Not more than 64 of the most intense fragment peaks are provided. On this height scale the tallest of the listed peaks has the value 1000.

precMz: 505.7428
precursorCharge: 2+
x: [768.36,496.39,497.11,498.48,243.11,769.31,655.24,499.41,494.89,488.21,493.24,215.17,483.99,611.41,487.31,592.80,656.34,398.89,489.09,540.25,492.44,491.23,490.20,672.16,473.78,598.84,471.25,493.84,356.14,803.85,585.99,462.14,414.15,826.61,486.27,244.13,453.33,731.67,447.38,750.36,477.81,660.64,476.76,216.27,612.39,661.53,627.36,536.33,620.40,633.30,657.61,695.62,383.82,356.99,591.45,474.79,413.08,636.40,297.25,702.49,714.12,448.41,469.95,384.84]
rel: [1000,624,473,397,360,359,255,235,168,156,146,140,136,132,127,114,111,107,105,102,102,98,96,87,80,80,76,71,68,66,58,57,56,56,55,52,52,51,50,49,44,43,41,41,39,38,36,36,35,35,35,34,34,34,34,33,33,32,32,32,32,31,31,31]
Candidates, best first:
1) LEIDSYDR (confidence 90%)
Modified residues: none; Elemental formula: C43H67N11O17; Error: -0.6 ppm; Cleavages seen: 3 of 7; Order not shown by the fragments: L1-E2, S5-R8
Assignments:
  540.25 y4
  655.24 y5
  768.36 y6
  243.11 b2
  356.14 b3
  471.25 b4
  750.36 y6-H2O
  215.17 a2
  496.39 precursor-H2O++
  656.34 y5 iso1
  769.31 y6 iso1

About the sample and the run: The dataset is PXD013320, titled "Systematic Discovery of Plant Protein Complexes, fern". Taxonomy: Ceratopteris richardii. Sample details: run type: fraction series; material: frond extract; extract: native extract, size exclusion chromatography. Proteins were digested with trypsin. Which instrument? Orbitrap Fusion. Expect fragment mass errors of up to 0.5 m/z.